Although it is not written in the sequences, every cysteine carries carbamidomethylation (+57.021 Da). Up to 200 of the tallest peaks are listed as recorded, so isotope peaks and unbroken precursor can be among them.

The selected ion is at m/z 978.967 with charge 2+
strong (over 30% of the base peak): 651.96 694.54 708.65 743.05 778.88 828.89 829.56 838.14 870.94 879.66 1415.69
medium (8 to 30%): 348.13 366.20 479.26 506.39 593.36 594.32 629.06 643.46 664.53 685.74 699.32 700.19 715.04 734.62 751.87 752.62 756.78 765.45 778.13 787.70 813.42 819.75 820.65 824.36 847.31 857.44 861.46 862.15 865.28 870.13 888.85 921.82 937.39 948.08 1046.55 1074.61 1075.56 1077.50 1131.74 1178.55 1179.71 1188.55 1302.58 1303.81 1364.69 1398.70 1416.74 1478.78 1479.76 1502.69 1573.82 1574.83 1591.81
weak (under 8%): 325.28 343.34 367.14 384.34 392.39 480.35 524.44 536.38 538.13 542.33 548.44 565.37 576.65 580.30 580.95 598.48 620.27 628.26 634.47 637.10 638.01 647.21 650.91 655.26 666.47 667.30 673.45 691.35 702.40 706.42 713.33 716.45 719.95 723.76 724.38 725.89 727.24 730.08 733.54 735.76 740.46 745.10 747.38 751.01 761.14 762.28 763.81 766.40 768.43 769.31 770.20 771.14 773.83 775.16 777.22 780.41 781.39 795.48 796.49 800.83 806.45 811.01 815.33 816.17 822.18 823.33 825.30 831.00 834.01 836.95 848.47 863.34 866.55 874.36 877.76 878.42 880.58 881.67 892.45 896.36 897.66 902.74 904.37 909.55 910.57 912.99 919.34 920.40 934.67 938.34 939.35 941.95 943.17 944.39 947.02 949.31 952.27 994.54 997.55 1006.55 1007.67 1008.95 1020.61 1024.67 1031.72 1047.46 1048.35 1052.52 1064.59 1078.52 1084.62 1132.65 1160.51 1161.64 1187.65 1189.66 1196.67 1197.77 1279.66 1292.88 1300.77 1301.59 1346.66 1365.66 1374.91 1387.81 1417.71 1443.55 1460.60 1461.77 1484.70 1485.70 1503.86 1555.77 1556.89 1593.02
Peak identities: 542.33 -> y5 | 655.26 -> y6 | 769.31 -> y7 | 1077.50 -> y11 | 1178.55 -> y12 | 1364.69 -> y13 | 1478.78 -> y14 | 1591.81 -> y15 | 366.20 -> b3 | 479.26 -> b4 | 593.36 -> b5 | 937.39 -> b8 | 1074.61 -> b9 | 1188.55 -> b11 | 1302.58 -> b12 | 651.96 -> b12++ | 1415.69 -> b13 | 708.65 -> b13++ | 1502.69 -> b14 | 751.87 -> b14++ | 1573.82 -> b15 | 838.14 -> b16++ | 1346.66 -> y13-H2O | 348.13 -> b3-H2O | 1398.70 -> b13-NH3 | 1484.70 -> b14-H2O | 1555.77 -> b15-H2O | 565.37 -> a5 | 1046.55 -> a9 | 480.35 -> b4 iso1 | 938.34 -> b8 iso1 | 1075.56 -> b9 iso1 | 1078.52 -> y11 iso1 | 1179.71 -> y12 iso1 | 1189.66 -> b11 iso1 | 1365.66 -> y13 iso1 | 1416.74 -> b13 iso1 | 1479.76 -> y14 iso1 | 1503.86 -> b14 iso1 | 1574.83 -> b15 iso1
Peptide matches:
  DIHINWTGHGGNISATTY (confident)
Formula: C86H125N25O28; Theoretical neutral mass: 1955.9126 Da; Matched intensity: 32%; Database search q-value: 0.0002; Observed mass: 1955.919 Da; Residues the ladder does not order: D1-H3, T17-Y18

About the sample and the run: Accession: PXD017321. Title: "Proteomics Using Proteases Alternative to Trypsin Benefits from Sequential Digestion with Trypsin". The sample was sourced from Schizosaccharomyces pombe OY26. Precursors were fragmented using CID; instrument: LTQ Orbitrap Elite. Fragment m/z values are accurate only to about 0.5.